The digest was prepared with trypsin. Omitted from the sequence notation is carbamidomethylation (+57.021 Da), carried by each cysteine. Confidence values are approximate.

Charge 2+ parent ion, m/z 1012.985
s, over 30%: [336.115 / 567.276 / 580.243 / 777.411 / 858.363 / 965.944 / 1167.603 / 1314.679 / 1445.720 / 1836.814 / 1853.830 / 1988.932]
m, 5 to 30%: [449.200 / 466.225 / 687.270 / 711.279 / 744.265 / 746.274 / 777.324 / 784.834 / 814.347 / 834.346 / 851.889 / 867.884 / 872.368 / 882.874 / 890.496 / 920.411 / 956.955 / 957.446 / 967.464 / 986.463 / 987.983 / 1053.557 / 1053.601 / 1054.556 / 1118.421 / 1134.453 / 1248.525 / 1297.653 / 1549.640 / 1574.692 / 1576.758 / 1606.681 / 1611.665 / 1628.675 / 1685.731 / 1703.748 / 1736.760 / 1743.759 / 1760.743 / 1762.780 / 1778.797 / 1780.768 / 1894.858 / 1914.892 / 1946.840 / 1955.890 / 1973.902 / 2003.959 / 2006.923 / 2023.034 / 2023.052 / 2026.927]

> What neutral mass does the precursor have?
A neutral mass of 2023.955 Da follows from (m/z − 1.00728) × 2.

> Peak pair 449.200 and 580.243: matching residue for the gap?
The residue mass of methionine (M) is 131.040, which matches the gap of 131.043.

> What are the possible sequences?
1) DGYIMMFNYLPITFGDK (prob. 99%)

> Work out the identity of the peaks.
336.115 (b3); 449.200 (b4); 466.225 (y4); 567.276 (y5); 580.243 (b5); 711.279 (b6); 777.411 (y7); 858.363 (b7); 890.496 (y8); 1053.557 (y9); 1054.556 (y9 13C); 1118.421 (b9-NH3); 1167.603 (y10); 1248.525 (b10); 1297.653 (y11-NH3); 1314.679 (y11); 1445.720 (y12); 1576.758 (y13)